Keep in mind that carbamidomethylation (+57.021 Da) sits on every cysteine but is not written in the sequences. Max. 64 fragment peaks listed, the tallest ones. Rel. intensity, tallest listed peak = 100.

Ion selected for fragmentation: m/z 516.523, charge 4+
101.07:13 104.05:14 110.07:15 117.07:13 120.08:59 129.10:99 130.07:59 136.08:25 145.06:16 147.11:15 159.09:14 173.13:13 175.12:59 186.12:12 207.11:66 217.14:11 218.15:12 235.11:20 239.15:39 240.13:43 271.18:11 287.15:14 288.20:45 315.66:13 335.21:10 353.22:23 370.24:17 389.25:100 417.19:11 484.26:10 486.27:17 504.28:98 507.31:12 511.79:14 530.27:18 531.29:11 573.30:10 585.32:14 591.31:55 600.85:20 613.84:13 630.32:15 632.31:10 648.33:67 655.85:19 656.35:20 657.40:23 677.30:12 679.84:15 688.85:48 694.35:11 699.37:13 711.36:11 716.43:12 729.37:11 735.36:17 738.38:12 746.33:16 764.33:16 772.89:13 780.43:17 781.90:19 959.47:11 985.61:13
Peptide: QKIMSVIREWGSGSDTLR (99%)
Modified residues: none | Formula: C88H147N27O28S | Monoisotopic mass: 2062.0630 Da | Matched intensity: 62% | Backbone bonds with an ion: 12 of 17 | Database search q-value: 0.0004 | Source protein: Sarcoplasmic/endoplasmic reticulum calcium ATPase 2 (ATP2A2, P16615) | Location: 542-559 | Order not shown by the fragments: Q1-I3, R8-G11
Identified fragments: 389.25: y3, 504.28: y4, 648.33: y6, 120.08: b2-H2O++, 175.12: y1, 591.31: y5, 688.85: y12++, 288.20: y2, 240.13: b2-NH3, 239.15: b2-H2O, 353.22: b3-NH3, 656.35: b11-NH3++, 655.85: b11-H2O++, 781.90: y14++, 735.36: y7, 486.27: y4-H2O, 370.24: b3, 145.06: int(GS), 679.84: y12-H2O++, 630.32: b17+++, 159.09: imm. W, 104.05: imm. M, 287.15: y5-H2O++, 772.89: y14-H2O++, 699.37: b12-H2O++, 315.66: y6-H2O++, 117.07: int(GS-CO), 101.07: a1, 186.12: y3-H2O++, 738.38: y13++, 729.37: y13-H2O++, 271.18: y2-NH3, 484.26: b4-NH3, 573.30: y5-H2O, 632.31: y11++

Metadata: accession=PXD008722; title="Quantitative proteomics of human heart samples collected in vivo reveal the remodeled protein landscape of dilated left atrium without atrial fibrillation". Sample organism: Homo sapiens. Sample conditions: material: right atrium biopsy; clinical group: mitral valve regurgitation; fraction: 5. For digestion, trypsin was used. Instrument: Q Exactive, HCD.